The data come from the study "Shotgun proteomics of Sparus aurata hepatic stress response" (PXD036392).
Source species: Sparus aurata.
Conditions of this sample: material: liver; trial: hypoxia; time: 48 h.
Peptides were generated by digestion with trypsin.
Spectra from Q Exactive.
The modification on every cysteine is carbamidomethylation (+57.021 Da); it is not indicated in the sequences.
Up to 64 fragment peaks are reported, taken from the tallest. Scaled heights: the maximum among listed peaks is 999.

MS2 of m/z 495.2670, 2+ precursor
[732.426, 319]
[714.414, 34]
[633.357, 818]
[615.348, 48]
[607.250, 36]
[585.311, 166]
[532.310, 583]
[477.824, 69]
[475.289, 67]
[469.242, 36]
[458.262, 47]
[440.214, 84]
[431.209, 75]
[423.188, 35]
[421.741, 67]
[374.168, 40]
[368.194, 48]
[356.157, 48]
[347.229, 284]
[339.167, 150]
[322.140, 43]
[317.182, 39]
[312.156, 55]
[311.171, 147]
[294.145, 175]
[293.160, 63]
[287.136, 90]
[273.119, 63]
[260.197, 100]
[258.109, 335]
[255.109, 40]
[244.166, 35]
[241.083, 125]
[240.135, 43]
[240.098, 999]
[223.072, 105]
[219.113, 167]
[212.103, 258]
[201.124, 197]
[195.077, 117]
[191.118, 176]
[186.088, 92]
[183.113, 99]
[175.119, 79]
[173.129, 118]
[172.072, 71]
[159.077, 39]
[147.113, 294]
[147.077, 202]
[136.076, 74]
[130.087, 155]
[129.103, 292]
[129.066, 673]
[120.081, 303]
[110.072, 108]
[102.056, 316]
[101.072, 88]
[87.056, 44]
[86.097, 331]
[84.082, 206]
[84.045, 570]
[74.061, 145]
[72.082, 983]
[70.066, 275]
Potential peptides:
1. EQVTGQSLK (almost certain)
Modifications: none | Calculated monoisotopic mass: 988.5189 Da | Error: +0.5 ppm | Intensity explained: 69% | Cleavages seen: 7 of 8 | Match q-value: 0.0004 | Residues the ladder does not order: E1-Q2
Fragment ions:
immonium V 72.082
immonium T 74.061
immonium E-H2O 84.045
immonium K-NH3 84.082
immonium L/I 86.097
immonium Q 101.072
a1 102.056
y1-H2O 129.103
y1-NH3 130.087
y1 147.113
internal-TG 159.077
internal-VT-CO 173.129
internal-VT-H2O 183.113
internal-GQ 186.088
internal-VT 201.124
b2-H2O 240.098
b2-NH3 241.083
internal-GQS-H2O 255.109
b2 258.109
y2 260.197
internal-GQS 273.119
internal-TGQ 287.136
y6++ 317.182
b3-H2O 339.167
y3 347.229
internal-TGQS 374.168
y8-H2O++ 421.741
b4-H2O 440.214
y4-NH3 458.262
y4 475.289
y5 532.310
y6-H2O 615.348
y6 633.357
y7-H2O 714.414
y7 732.426